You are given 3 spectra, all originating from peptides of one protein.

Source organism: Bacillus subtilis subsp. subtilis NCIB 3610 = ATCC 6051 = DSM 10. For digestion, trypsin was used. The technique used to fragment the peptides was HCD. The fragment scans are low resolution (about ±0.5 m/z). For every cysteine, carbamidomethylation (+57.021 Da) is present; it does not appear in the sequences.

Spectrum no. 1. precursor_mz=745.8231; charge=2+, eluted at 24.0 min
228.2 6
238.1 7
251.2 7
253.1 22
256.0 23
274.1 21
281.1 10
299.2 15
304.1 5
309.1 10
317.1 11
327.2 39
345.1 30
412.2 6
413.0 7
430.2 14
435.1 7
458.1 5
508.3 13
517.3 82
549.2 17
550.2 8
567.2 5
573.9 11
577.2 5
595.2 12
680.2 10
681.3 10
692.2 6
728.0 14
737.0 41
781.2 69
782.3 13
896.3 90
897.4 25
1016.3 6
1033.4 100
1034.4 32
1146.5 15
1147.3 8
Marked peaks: 256.0 -> b3-H2O | 274.1 -> b3 | 304.1 -> y2 | 317.1 -> a4 | 327.2 -> b4-H2O | 345.1 -> b4 | 430.2 -> a5 | 435.1 -> y3 | 458.1 -> b5 | 508.3 -> y8-H2O²⁺ | 517.3 -> y8²⁺ | 549.2 -> y4 | 550.2 -> y4 iso1 | 567.2 -> a6 | 573.9 -> y9²⁺ | 577.2 -> b6-H2O | 595.2 -> b6 | 680.2 -> y5 | 692.2 -> b7-H2O | 737.0 -> prec-H2O²⁺ | 781.2 -> y6 | 782.3 -> y6 iso1 | 896.3 -> y7 | 897.4 -> y7 iso1 | 1016.3 -> y8-NH3 | 1033.4 -> y8 | 1034.4 -> y8 iso1 | 1146.5 -> y9 | 1147.3 -> y9 iso1
Likeliest peptide: EGSAIHDTMNMER
Conf.: 99%
Alternatives: none close

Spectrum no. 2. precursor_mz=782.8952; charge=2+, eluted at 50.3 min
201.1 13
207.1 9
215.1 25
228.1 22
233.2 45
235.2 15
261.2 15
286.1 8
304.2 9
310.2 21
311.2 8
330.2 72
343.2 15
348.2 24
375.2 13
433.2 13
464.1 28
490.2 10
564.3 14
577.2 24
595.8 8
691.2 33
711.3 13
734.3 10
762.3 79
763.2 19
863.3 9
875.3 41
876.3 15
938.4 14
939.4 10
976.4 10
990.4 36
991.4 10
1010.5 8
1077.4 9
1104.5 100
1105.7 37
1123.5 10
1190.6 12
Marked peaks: 201.1 -> b2 | 286.1 -> y2-H2O | 304.2 -> y2 | 330.2 -> b3-H2O | 348.2 -> b3 | 433.2 -> a4 | 464.1 -> y3 | 577.2 -> y4 | 691.2 -> y5 | 762.3 -> y6 | 763.2 -> y6 iso1 | 875.3 -> y7 | 876.3 -> y7 iso1 | 990.4 -> y8 | 991.4 -> y8 iso1 | 1104.5 -> y9 | 1105.7 -> y9 iso1
Likeliest peptide: ISFINDIANICER
Conf.: 99%
Alternatives: none close

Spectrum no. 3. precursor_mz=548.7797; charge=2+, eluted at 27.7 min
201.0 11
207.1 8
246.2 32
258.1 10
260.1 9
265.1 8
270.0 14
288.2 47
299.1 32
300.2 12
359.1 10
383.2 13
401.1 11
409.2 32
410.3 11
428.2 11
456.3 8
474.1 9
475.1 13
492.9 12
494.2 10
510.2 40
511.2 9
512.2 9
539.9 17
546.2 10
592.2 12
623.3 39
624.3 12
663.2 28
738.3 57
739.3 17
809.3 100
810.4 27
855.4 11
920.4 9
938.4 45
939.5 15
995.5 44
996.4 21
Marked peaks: 246.2 -> y2 | 260.1 -> a3 | 270.0 -> b3-H2O | 288.2 -> b3 | 359.1 -> b4 | 409.2 -> y3 | 410.3 -> y3 iso1 | 474.1 -> b5 | 510.2 -> y4 | 511.2 -> y4 iso1 | 539.9 -> prec-H2O²⁺ | 623.3 -> y5 | 624.3 -> y5 iso1 | 738.3 -> y6 | 739.3 -> y6 iso1 | 809.3 -> y7 | 810.4 -> y7 iso1 | 938.4 -> y8 | 939.5 -> y8 iso1 | 995.5 -> y9 | 996.4 -> y9 iso1
Likeliest peptide: TGEADLTYVK
Conf.: 99%
Alternatives: none close

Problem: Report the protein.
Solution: UDP-glucose 6-dehydrogenase TuaD (tuaD, O32271).

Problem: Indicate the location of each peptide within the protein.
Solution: TGEADLTYVK (92-101), EGSAIHDTMNMER (156-168), ISFINDIANICER (216-228).

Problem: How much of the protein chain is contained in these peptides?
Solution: They account for 36 of the protein's 461 residues (8%).